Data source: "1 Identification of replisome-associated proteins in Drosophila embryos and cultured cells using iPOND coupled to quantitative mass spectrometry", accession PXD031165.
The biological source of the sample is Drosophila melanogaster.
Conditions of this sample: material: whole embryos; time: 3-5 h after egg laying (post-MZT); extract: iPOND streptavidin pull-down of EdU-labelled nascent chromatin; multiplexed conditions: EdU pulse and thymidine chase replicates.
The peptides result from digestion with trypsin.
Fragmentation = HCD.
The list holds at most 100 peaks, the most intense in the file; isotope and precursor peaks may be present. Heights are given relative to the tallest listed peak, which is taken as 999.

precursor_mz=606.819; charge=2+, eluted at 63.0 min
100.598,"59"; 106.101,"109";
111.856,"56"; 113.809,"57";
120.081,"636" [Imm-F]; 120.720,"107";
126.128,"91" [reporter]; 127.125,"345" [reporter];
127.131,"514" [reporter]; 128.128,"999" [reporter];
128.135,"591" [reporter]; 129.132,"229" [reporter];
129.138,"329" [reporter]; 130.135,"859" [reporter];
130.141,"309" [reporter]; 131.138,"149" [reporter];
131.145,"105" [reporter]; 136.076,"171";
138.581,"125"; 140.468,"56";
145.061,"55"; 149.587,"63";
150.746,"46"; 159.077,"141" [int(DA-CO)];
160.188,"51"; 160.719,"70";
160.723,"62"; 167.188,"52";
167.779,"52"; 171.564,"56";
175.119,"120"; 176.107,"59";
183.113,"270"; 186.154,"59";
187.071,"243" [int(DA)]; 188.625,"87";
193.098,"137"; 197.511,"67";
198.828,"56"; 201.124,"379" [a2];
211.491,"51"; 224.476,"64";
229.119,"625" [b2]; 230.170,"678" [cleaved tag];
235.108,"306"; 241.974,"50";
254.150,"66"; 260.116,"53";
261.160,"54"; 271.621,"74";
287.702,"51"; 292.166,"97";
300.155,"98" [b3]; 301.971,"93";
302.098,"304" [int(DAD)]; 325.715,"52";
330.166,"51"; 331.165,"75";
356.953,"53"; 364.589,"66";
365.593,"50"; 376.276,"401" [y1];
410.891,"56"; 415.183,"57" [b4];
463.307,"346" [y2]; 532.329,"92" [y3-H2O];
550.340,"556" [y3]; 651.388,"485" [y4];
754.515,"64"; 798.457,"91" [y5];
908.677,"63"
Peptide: LDADFTSSK(+229.16)
Confidence: high
Next best: none found
Chemical formula: C50[13C]4H86N11[15N]O19; Intensity explained: 73%; Source protein: ADD domain-containing protein 1, isoform A (ADD1, A1Z8R2); Organism: Drosophila melanogaster; Precursor neutral mass: 1211.623 Da